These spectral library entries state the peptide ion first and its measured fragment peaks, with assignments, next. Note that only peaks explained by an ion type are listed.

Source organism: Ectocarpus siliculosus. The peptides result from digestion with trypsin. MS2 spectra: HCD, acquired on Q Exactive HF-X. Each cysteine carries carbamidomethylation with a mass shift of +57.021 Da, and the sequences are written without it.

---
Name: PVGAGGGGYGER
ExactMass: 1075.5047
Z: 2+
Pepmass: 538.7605
mz_array: [84.05,102.06,112.09,136.08,158.09,169.13,175.12,197.13,254.15,297.19,325.19,529.76,695.31,752.33,823.36,880.39,979.46]
intensity_array: [10,9,6,23,8,100,47,28,19,6,7,6,8,24,9,80,13]
assignment: ["imm E-18","imm E","imm R-17","imm Y","y1-17","a2","y1","b2","b3","a4","b4","prec-18(2+)","y7","y8","y9","y10","y11"]
Confidence: high, 99%

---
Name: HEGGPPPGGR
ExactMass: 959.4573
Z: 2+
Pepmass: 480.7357
mz_array: [70.07,84.05,102.06,110.07,175.12,239.11,249.10,267.11,306.12,381.15,386.21,471.73,483.27,580.32,637.35,694.37,823.40]
intensity_array: [6,10,24,100,8,22,16,47,5,8,4,4,5,11,8,57,20]
assignment: ["imm P","imm E-18","imm E","imm H","y1","a2","b2-18","b2","b3-18","b4","y4","prec-18(2+)","y5","y6","y7","y8","y9"]
Confidence: high, 99%